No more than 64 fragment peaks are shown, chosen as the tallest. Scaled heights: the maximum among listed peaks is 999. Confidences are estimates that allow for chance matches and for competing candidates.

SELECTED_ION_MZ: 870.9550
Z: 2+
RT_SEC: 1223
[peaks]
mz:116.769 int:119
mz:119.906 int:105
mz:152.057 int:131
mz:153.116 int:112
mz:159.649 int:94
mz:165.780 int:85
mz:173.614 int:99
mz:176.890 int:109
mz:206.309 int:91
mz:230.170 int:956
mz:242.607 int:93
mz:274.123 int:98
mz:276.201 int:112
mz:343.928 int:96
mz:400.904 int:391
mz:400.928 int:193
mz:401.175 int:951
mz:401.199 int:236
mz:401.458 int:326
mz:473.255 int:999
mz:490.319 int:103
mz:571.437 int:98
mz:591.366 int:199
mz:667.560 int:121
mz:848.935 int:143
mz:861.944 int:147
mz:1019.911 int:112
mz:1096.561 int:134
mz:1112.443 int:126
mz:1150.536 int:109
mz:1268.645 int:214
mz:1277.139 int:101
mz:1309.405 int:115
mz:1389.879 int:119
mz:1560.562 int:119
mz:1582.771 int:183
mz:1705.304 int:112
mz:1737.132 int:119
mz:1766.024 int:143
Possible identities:
  [+229.1629]-AGDATTTSSETGGK[+229.1629] (90%)
PTMs: a TMT 6/10/11-plex tag on the N-terminus and a TMT 6/10/11-plex tag on K14
Molecular formula: C65[13C]8H123N17[15N]2O29
Theoretical neutral mass: 1739.8943 Da
Share of listed intensity explained: 36%
Backbone bonds with an ion: 4 of 13
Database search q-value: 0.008
Protein match: Biorientation of chromosomes in cell division 1-like 1 (Bod1l1, M0RC54)
Residues: 1520-1533
Species: Rattus norvegicus
Order not fixed by the main ion series: A1-D3, A4-T5, T6-E10, G12-K14
Annotation: 473.255 [b3+] | 230.170 [cleaved tag] | 1268.645 [y11+] | 591.366 [y4+] | 861.944 [p-H2O++] | 1096.561 [y9+] | 1150.536 [b10+] | 490.319 [y3+]

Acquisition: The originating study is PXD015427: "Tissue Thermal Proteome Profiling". Origin (species): Rattus norvegicus. Protein digestion was performed with trypsin. The mass spectrometer used was Q Exactive, with HCD as the fragmentation method.